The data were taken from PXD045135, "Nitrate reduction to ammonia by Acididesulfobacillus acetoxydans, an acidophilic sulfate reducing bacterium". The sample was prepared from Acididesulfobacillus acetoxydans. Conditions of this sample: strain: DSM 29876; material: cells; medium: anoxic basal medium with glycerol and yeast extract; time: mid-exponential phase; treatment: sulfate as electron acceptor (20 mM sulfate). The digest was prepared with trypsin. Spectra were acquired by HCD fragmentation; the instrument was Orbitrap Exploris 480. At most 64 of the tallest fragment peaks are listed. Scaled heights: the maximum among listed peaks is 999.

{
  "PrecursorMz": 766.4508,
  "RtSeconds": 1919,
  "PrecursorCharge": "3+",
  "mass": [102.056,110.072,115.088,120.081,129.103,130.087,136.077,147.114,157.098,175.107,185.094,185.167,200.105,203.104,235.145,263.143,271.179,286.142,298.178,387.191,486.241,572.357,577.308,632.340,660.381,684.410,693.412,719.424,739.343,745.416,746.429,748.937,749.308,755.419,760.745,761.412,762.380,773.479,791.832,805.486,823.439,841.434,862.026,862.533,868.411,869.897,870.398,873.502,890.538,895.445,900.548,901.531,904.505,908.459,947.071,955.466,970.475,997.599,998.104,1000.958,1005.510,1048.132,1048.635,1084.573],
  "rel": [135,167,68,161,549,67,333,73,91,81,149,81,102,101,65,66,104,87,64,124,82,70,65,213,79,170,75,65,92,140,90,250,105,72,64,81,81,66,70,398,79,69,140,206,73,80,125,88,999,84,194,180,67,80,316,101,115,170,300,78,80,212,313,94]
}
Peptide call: TTTTLGLIEGLAVRGKNVGGAIR
Chance of being right: 90%
PTMs: none; Calculated mass: 2296.3227 Da; Precursor error: +3.4 ppm; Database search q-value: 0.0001; Protein: Formate--tetrahydrofolate ligase (fhs, A0A8S0VVP6); Position in protein: 80-102; Residues the ladder does not order: G10-N17, V18-R23
Fragment ions: immonium E = 102.056 | a2 = 175.107 | b2-H2O = 185.094 | b2 = 203.104 | y2-NH3 = 271.179 | b3-H2O = 286.142 | b4-H2O = 387.191 | y6 = 572.357 | y14²⁺ = 684.410 | y15²⁺ = 748.937 | y16²⁺ = 805.486 | y17²⁺ = 862.026 | y17²⁺+i = 862.533 | y18²⁺ = 890.538 | b18-NH3²⁺ = 904.505 | y19²⁺ = 947.071 | y20²⁺ = 997.599 | y20²⁺+i = 998.104 | y21²⁺ = 1048.132 | y21²⁺+i = 1048.635